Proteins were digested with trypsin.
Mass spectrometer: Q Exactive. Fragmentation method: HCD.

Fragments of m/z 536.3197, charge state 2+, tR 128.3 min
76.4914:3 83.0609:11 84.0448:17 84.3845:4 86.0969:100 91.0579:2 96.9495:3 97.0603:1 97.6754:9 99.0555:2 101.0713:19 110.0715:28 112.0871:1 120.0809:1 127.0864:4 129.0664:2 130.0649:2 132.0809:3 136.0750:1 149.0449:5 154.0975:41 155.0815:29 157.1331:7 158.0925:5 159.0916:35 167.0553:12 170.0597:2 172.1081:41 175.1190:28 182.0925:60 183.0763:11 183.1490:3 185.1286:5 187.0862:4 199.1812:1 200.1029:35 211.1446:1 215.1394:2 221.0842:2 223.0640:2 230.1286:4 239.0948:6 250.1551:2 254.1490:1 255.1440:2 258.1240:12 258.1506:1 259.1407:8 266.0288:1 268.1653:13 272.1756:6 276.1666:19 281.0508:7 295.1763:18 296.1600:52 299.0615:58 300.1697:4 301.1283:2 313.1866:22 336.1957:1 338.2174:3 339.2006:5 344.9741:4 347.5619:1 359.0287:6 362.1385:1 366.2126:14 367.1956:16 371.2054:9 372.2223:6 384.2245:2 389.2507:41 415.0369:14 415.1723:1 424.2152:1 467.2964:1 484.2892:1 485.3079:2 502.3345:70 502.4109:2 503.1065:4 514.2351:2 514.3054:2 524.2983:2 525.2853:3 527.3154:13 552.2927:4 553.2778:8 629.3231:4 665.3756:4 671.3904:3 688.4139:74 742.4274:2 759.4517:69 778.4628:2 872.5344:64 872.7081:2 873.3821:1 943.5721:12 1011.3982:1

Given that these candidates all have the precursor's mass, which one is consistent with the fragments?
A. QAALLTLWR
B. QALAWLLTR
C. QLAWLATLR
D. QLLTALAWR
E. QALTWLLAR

B, that is, QALAWLLTR.

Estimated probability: 0.99
Labelled peaks: 175.1190 [y1], 276.1666 [y2], 389.2507 [y3], 502.3345 [y4], 688.4139 [y5], 759.4517 [y6], 872.5344 [y7], 943.5721 [y8], 200.1029 [b2], 313.1866 [b3], 384.2245 [b4], 158.0925 [y1-NH3], 259.1407 [y2-NH3], 372.2223 [y3-NH3], 485.3079 [y4-NH3], 671.3904 [y5-NH3], 336.1957 [y5-NH3++], 742.4274 [y6-NH3], 182.0925 [b2-H2O], 183.0763 [b2-NH3], 295.1763 [b3-H2O], 296.1600 [b3-NH3], 366.2126 [b4-H2O], 367.1956 [b4-NH3], 552.2927 [b5-H2O], 553.2778 [b5-NH3], 665.3756 [b6-H2O], 778.4628 [b7-H2O], 101.0713 [a1], 172.1081 [a2], 527.3154 [p-H2O++], 157.1331 [internal-AL-CO], 185.1286 [internal-AL], 215.1394 [internal-LT], 230.1286 [internal-AW-CO], 258.1240 [internal-AW], 272.1756 [internal-WL-CO], 300.1697 [internal-WL], 371.2054 [internal-LAW], 484.2892 [internal-LAWL], 514.3054 [internal-WLLT], 84.0448 [immonium Q-NH3], 86.0969 [immonium L/I], 112.0871 [immonium R-NH3], 159.0916 [immonium W]